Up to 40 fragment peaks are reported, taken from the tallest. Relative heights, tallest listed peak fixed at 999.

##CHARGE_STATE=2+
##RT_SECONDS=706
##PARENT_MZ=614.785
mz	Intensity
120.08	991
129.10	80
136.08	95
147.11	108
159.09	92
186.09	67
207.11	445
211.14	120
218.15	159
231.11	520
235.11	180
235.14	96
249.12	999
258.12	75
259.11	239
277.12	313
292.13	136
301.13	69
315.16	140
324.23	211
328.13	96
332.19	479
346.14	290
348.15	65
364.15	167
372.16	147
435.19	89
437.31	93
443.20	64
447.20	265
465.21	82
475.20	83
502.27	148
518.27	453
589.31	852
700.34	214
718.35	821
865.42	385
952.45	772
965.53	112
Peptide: EFSFEAWNAK
Confidence in the match: 99%
Other possibilities: none found
PTMs: none | Monoisotopic mass: 1227.5560 Da | Explained intensity: 80% | Cleavages seen: 8 of 9 | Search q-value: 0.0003
What each peak is: {"147.11": "y1", "218.15": "y2", "332.19": "y3", "518.27": "y4", "589.31": "y5", "718.35": "y6", "865.42": "y7", "952.45": "y8", "277.12": "b2", "364.15": "b3", "129.10": "y1-H2O", "315.16": "y3-NH3", "700.34": "y6-H2O", "259.11": "b2-H2O", "346.14": "b3-H2O", "249.12": "a2", "207.11": "int. FS-CO", "235.11": "int. FS", "258.12": "int. AW", "301.13": "int. WN", "348.15": "int. FEA", "372.16": "int. AWN", "435.19": "int. SFEA", "443.20": "int. AWNA", "120.08": "imm F", "159.09": "imm W"}

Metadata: Digest: trypsin. Which instrument? Orbitrap Fusion Lumos.